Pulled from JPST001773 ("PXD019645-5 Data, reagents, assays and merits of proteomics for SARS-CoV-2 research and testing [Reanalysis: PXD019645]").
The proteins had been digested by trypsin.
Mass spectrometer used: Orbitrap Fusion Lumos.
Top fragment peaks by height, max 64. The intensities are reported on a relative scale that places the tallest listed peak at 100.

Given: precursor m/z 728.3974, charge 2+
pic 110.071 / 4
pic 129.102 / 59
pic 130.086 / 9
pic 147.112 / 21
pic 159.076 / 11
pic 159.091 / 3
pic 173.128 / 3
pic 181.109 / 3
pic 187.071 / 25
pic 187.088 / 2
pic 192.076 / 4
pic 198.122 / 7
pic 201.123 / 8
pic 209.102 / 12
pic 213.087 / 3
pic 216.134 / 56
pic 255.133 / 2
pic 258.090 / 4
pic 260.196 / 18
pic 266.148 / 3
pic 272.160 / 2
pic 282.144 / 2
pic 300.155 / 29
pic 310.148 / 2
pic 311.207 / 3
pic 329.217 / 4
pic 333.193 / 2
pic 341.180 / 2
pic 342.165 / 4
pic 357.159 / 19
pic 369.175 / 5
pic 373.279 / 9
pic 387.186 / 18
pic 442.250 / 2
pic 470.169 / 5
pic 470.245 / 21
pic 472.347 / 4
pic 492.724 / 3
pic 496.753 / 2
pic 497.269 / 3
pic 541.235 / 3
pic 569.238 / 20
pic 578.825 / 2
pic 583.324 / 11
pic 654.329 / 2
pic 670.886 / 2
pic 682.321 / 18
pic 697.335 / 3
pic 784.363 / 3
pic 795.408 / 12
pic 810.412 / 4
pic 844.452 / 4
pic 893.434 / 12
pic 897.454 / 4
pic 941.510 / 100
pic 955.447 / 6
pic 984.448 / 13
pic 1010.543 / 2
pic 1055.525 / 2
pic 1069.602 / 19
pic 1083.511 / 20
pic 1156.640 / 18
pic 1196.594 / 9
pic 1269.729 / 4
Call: DALSKPDPC(+57.02)VILK (confidence 99%)
Modifications: carbamidomethylation on C9 | Molecular formula: C64H110N16O20S | Calculated mass: 1454.7803 Da | Error: -0.0 ppm | Matched intensity: 86% | Bond coverage: 10 of 12 | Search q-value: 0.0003
Peak identities: 147.112: y1, 260.196: y2, 373.279: y3, 472.347: y4, 844.452: y7, 941.510: y8, 1069.602: y9, 1156.640: y10, 578.825: y10++, 1269.729: y11, 670.886: y12++, 187.071: b2, 300.155: b3, 387.186: b4, 984.448: b9, 492.724: b9++, 1083.511: b10, 1196.594: b11, 129.102: y1-H2O, 130.086: y1-NH3, 282.144: b3-H2O, 369.175: b4-H2O, 497.269: b5-H2O, 159.076: a2, 272.160: a3, 173.128: internal LS-CO, 198.122: internal SK-H2O, 201.123: internal LS, 213.087: internal PD, 216.134: internal SK, 258.090: internal PC(+57.02), 311.207: internal LSK-H2O, 329.217: internal LSK, 341.180: internal KPD, 357.159: internal PC(+57.02)V, 470.169: internal PDPC(+57.02), 470.245: internal PC(+57.02)VI, 569.238: internal PDPC(+57.02)V, 583.324: internal PC(+57.02)VIL, 682.321: internal PDPC(+57.02)VI